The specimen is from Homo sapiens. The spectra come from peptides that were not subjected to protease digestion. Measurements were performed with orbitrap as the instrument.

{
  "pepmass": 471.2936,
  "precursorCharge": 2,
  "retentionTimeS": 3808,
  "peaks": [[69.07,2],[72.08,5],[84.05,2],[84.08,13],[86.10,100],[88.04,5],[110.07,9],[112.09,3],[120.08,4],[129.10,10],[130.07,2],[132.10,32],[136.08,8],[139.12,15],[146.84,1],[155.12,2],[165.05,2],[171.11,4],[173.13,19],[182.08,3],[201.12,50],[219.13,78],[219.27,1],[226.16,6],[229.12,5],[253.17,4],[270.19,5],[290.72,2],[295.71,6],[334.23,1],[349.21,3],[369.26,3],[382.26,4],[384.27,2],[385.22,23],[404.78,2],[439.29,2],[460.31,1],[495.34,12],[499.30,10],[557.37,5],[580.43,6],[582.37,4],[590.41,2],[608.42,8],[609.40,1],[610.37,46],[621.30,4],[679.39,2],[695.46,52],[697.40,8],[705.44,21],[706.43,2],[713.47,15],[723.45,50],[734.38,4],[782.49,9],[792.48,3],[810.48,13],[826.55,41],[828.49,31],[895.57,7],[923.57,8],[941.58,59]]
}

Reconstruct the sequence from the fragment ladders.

The precursor appears at m/z 471.2936 with charge 2+; its neutral mass is 940.573 Da.

From a start of water plus a proton (19.018), the y ions read from the C-terminal end:
y1 132.10: +113.08 = L/I
y2 219.13: +87.03 = S
y4 460.31: +241.18 = a gap that could be K + L/I
y5 557.37: +97.06 = P
y6 713.47: +156.10 = R
y7 826.55: +113.08 = L/I
The whole peptide (MH+) lies 115.03 above the last y ion, matching D

b fragments, read from the N-terminus, starting with one proton (1.007):
b2 229.12: +228.11 = a gap that could be D + L/I, or E + V, or M + P
b3 385.22: +156.10 = R
b5 610.37: +225.15 = a gap that could be K + P
b6 723.45: +113.08 = L/I
b7 810.48: +87.03 = S
What remains between the final b ion and the whole peptide (MH+, less water)? 113.09 = L/I

Between the cleavages of b 610.37 and y 460.31, by the precursor mass: 128.09 = K

The matching sequence is DIRPKISL, which has a calculated mass of 940.571 Da. The masses do not tell L from I, so that choice is not read from the ladders.

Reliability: 0.99
Peak assignments: 132.10 y1, 219.13 y2, 460.31 y4, 557.37 y5, 713.47 y6, 826.55 y7, 229.12 b2, 385.22 b3, 610.37 b5, 723.45 b6, 810.48 b7, 695.46 y6-H2O, 404.78 y7-H2O++, 705.44 b6-H2O, 706.43 b6-NH3, 792.48 b7-H2O, 88.04 a1, 201.12 a2, 582.37 a5, 782.49 a7, 941.58 prec, 226.16 int(PK), 270.19 int(IR), 382.26 int(RPK), 495.34 int(IRPK), 84.08 imm(K-NH3), 86.10 imm(L/I), 112.09 imm(R-NH3)